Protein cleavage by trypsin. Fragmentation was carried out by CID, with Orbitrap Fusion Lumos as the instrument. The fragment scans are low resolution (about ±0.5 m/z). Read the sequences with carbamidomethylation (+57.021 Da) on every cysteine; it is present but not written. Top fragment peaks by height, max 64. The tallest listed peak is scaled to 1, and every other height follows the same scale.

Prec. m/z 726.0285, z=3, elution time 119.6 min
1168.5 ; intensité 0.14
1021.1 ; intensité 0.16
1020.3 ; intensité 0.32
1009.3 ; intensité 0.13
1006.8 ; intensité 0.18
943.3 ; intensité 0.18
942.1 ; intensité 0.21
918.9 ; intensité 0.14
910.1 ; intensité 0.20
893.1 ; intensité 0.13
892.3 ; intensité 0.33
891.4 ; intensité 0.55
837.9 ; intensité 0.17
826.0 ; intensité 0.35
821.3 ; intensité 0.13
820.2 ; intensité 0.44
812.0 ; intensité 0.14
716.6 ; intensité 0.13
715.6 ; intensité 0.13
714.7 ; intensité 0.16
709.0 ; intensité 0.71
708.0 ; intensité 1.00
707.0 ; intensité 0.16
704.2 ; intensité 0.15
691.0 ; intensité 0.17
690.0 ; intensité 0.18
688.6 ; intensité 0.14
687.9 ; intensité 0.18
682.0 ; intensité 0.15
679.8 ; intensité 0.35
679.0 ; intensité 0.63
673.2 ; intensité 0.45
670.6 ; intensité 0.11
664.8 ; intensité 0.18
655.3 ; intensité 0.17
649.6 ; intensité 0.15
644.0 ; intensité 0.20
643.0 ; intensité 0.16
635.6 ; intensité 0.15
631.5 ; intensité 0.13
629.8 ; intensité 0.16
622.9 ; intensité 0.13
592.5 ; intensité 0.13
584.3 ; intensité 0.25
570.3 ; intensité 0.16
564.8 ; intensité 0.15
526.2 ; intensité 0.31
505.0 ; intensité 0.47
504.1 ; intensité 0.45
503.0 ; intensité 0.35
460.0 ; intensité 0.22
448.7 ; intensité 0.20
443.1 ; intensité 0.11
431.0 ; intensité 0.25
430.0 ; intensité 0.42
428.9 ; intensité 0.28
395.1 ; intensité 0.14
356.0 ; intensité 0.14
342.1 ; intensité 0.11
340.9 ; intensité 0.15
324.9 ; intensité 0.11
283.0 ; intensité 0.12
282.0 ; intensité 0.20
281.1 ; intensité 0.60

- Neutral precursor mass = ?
  M = (m/z − 1.00728) × 3 = 2175.064 Da.

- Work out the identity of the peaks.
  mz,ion
679.0,b12++
891.4,y7+ or b15++
505.0,b9++
673.2,y5+
820.2,y6+
826.0,b14++
1020.3,y8+
526.2,y4+
584.3,y9++
942.1,b16++
448.7,b8++
655.3,y5-H2O+
1021.1,y8+ isotope
340.9,b3+
918.9,y15++
395.1,y3+
1009.3,b9+
821.3,y6+ isotope

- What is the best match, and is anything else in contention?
  1. NPEQLADKLFEAFFMTFK, 0.99

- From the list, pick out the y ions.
  y3, y4, y5, y6, y8, y9 and y15.

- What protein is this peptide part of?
  Uncharacterized protein (PMACD_LOCUS1105, A0A821LY15, Pieris macdunnoughi), residues 173 to 190.